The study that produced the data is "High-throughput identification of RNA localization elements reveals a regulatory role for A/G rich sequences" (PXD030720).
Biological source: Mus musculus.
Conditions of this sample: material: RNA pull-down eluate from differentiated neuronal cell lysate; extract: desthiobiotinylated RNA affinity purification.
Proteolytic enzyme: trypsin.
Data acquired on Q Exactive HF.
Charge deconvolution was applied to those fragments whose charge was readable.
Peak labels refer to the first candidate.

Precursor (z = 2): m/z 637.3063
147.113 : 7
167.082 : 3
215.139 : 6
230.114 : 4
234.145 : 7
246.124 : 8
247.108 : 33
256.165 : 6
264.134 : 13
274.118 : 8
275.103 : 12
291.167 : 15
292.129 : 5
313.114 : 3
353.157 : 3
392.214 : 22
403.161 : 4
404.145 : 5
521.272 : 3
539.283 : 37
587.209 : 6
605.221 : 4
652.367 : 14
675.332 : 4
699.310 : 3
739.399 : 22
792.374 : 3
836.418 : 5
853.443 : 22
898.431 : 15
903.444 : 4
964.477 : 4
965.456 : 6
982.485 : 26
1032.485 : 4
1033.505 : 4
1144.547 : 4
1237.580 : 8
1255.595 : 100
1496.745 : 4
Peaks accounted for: {"147.113": "y1 +K", "234.145": "y2 +S", "291.167": "y3 +G", "392.214": "y4 +T", "539.283": "y5 +F", "652.367": "y6 +I", "739.399": "y7 +S", "853.443": "y8 +N", "982.485": "y9 +E", "292.129": "b2 +QY", "521.272": "y5-H2O", "836.418": "y8-NH3", "964.477": "y9-H2O", "274.118": "b2-H2O", "275.103": "b2-NH3", "403.161": "b3-H2O", "404.145": "b3-NH3", "605.221": "b5-NH3", "264.134": "a2"}
Candidates, best first:
  QYENSIFTGSK [high, 99%]
PTMs: none | Calculated mass: 1272.5986 Da | Precursor error: -0.5 ppm | Protein match: Large ribosomal subunit protein mL65 (Mrps30, Q9D0G0) | Location: 271-281